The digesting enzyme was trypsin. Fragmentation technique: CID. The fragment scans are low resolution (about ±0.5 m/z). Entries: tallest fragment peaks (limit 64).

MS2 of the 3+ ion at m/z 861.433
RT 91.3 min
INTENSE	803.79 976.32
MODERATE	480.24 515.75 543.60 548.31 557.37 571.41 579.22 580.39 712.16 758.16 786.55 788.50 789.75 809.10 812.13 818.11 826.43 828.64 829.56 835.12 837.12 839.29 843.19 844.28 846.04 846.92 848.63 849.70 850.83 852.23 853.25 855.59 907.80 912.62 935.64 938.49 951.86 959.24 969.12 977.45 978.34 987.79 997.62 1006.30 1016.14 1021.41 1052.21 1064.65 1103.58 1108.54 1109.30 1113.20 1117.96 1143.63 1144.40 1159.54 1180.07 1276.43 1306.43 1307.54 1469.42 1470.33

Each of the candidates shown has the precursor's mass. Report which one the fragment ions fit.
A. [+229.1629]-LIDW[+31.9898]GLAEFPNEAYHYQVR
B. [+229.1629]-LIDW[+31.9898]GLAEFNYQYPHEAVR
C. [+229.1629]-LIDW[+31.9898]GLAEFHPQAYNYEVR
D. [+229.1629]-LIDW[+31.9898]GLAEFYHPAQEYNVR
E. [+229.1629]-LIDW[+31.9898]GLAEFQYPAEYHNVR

[+229.1629]-LIDW[+31.9898]GLAEFYHPAQEYNVR, listed as D.

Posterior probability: 0.90
Assigned peaks: y8 976.32; y9 1113.20; y9++ 557.37; y10 1276.43; y11++ 712.16; y13++ 812.13; y16++ 1006.30; b8 1159.54; b9 1306.43; b10 1469.42; b11++ 803.79; b12++ 852.23; b14++ 951.86; y9-H2O++ 548.31; b6 or y8-NH3 959.24; p-H2O+++ 855.59; y8 13C 977.45; b9 13C 1307.54; b10 13C 1470.33